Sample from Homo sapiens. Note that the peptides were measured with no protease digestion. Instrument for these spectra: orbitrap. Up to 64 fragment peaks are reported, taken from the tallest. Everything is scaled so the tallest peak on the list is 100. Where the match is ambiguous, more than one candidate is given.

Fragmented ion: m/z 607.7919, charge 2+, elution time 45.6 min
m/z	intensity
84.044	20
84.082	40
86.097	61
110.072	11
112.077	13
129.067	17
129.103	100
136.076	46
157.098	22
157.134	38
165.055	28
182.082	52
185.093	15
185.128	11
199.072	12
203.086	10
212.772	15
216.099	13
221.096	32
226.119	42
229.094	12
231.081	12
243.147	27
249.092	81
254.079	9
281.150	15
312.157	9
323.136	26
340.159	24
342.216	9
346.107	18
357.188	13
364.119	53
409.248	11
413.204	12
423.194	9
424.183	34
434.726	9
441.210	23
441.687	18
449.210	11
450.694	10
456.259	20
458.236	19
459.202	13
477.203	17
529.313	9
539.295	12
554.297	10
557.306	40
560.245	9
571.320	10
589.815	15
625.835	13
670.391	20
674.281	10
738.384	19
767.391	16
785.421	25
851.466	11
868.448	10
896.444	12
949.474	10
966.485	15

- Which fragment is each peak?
  84.082 K-NH3 immonium, 86.097 L/I immonium, 136.076 Y immonium, 182.082 y1, 185.093 b2-CH4SO, 221.096 a2, 231.081 b2-H2O, 249.092 b2, 281.150 y2, 342.216 NKV internal, 346.107 b3-H2O, 357.188 NNK internal, 364.119 b3, 409.248 y3, 413.204 b4-CH4SO, 449.210 a4, 456.259 NNKV internal, 458.236 TNNK internal, 477.203 b4, 560.245 b5-H2O, 674.281 b6-H2O, 738.384 y6, 851.466 y7, 949.474 y8-NH3, 966.485 y8

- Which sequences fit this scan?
  M(ox)TDLTNNKVY
Certainty: firm

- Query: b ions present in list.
  b2, b3 and b4.

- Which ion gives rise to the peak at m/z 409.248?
  The peak at m/z 409.248 is y3: the last 3 residues (KVY), charge 1+.